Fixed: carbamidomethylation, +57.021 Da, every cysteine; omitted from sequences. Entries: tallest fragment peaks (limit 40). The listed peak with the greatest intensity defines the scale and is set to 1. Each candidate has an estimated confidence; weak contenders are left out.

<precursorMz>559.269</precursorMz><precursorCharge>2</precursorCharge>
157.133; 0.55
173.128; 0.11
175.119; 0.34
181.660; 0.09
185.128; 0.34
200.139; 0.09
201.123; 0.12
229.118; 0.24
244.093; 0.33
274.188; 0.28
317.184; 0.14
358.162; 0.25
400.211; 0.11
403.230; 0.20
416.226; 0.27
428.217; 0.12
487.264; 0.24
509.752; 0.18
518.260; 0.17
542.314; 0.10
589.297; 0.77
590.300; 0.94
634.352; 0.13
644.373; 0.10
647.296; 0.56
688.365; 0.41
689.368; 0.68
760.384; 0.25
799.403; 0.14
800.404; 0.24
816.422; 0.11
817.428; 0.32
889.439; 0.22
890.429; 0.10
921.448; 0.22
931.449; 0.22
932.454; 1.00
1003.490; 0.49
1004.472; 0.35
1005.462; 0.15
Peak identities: y1+ = 175.12; y4+ = 416.23; y5+ = 487.26; y6+ = 647.30; y7+ = 760.38; b2+ = 229.12; b3+ = 358.16; a2+ = 201.12
Best hit: IDELCAPGSR
Probability: 99%
Lower-ranked matches: none close
PTMs: only the fixed ones
Share of listed intensity explained: 19%
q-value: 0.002
Organism: Mycobacterium tuberculosis
Measured neutral mass: 1116.523 Da
Stretches of unproven order: I1-D2, P7-S9
Apparently also in the isolation window: LADQVADEVR, 2+, precursor 558.29. Ions: b2+ = 185.13; y2+ = 274.19; y3+ = 403.23; b4+ = 428.22; y4+ = 518.26; y5+ = 589.30; y6+ = 688.37; y7+ = 816.42; y8+ = 931.45

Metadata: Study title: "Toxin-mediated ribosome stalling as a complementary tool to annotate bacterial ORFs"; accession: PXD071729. The sample analysed here came from Mycobacterium tuberculosis H37Rv. The protease here was trypsin. Acquisition was done on Orbitrap Eclipse.